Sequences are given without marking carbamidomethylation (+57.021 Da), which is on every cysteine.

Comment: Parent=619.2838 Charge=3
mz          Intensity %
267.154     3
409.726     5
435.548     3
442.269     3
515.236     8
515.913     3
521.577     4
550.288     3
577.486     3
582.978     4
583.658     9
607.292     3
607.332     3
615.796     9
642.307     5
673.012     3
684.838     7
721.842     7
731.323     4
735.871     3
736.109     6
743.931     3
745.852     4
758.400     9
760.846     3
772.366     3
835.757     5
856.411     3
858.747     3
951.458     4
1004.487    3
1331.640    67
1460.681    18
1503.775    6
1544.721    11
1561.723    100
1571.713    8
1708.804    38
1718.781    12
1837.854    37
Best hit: FFTETEENNQMRGPR, probability 0.85 or none of these, probability 0.15
Chemical formula: C78H118N24O27S
Theoretical neutral mass: 1854.8319 Da
Mass error: -1.3 ppm
Cleavages seen: 4 of 14
Measured neutral mass: 1854.830 Da
Fragment ions:
y10²⁺ 615.796
y12 1460.681
y13 1561.723
y14 1708.804
a2 267.154

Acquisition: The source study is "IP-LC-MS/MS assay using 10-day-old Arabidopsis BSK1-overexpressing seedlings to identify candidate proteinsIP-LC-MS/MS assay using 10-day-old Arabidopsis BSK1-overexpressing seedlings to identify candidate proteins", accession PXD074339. Organism(s): Arabidopsis thaliana. Sample conditions: material: seedlings; time: 10 days; extract: anti-GFP immunoprecipitation. Proteins were subjected to digestion with trypsin. Run on timsTOF Pro, fragmented with CID.